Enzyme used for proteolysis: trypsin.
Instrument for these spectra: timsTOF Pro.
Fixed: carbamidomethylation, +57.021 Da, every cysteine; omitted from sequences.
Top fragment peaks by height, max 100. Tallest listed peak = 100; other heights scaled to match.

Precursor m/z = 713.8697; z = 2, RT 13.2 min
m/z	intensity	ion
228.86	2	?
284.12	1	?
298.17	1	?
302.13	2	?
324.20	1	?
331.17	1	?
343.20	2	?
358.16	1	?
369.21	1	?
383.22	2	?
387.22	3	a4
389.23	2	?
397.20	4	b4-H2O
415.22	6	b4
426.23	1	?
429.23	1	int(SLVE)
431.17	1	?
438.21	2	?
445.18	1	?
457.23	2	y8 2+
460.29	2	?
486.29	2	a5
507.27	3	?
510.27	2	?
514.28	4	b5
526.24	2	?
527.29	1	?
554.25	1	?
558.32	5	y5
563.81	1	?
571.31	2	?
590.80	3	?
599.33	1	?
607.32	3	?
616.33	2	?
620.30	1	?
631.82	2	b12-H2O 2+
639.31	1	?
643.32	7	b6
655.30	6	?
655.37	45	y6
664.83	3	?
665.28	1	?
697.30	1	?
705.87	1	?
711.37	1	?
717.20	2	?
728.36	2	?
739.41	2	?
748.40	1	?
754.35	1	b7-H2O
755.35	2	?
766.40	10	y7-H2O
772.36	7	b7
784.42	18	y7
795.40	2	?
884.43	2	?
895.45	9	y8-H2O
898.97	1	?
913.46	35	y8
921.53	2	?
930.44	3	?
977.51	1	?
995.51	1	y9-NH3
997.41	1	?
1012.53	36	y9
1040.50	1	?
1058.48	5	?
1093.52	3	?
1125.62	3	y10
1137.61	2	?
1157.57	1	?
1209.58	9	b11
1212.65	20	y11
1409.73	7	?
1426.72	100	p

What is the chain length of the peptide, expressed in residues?
Residues: 13.

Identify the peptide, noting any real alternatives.
VDSLVEEPPKDAK
P(correct): 0.99
Other candidates: none